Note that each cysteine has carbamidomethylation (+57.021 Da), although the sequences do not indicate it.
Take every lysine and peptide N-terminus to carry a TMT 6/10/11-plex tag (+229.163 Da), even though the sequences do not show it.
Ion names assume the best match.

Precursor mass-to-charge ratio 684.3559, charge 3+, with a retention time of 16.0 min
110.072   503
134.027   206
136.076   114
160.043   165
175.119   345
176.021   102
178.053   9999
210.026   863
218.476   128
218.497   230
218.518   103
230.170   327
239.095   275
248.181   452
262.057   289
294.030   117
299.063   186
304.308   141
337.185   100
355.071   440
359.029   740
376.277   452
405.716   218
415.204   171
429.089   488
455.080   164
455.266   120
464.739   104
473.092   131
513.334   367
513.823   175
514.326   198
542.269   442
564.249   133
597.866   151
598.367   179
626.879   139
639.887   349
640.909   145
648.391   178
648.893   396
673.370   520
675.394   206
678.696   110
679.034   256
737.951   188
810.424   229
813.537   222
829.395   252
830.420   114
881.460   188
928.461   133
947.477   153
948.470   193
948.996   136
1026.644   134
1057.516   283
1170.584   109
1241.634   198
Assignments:
- imm(H), 110.072
- whole tag, 230.170
- y3²⁺, 337.185
- y1, 376.277
- y4²⁺, 405.716
- y2, 513.334
- y3, 673.370
- y4, 810.424
- b6, 829.395
- y5, 881.460
- b7, 928.461
- b8, 1057.516
- b9, 1170.584
- b10, 1241.634
Leading candidate: NGGNQEVEIAHCHK
ID confidence: 90%
Other possibilities: none found
Mods: only the fixed ones
Chemical formula: C80[13C]8H141N25[15N]2O27S
Mass error: +1.9 ppm
Intensity explained: 16%
From protein: cAMP-dependent protein kinase type II-alpha regulatory subunit (Prkar2a, P12368)
Organism: Rattus norvegicus

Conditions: Species sampled: Rattus norvegicus. Sample conditions: material: adenohypophysis; multiplexed conditions: negative control and GnRH (gonadorelin) treated. Digestion was done with trypsin. The fragmentation method was HCD, and the measurements were made on Q Exactive HF.